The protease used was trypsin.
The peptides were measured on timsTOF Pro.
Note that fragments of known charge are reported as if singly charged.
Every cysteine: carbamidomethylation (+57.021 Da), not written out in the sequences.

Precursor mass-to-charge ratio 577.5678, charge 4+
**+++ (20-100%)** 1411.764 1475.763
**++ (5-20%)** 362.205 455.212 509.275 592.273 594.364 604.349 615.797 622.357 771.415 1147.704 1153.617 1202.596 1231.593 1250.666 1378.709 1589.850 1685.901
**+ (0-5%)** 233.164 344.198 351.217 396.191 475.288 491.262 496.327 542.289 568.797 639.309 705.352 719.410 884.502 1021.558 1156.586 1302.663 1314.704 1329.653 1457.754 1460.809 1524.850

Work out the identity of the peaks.
496.327 y4
771.415 y6 +M[Oxidation]Q
884.502 y7 +I
1021.558 y8 +H
568.797 y9++ +D
1378.709 y11 +EI
1475.763 y12 +P
1685.901 y14 +PL
362.205 b3 +LFT
509.275 b4 +F
622.357 b5 +L
719.410 b6 +P
1314.704 y11-CH4SO
1411.764 y12-CH4SO
1457.754 y12-H2O
1524.850 y13-CH4SO
344.198 b3-H2O
491.262 b4-H2O
604.349 b5-H2O
233.164 a2
594.364 a5
396.191 int FTF
455.212 int PEID
592.273 int PEIDH
705.352 int PEIDHI

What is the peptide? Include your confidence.
LFTFLPLPEIDHIM[Oxidation]QLHVK
Confidence: firm, 99%

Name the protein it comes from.
Tyrosine--tRNA ligase, mitochondrial (Yars2, Q8BYL4), residues 315 to 333.

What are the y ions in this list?
y4, y6, y7, y8, y9, y11, y12 and y14.

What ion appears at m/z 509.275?
The signal at m/z 509.275 corresponds to b4, namely the first 4 residues (LFTF), charge 1+.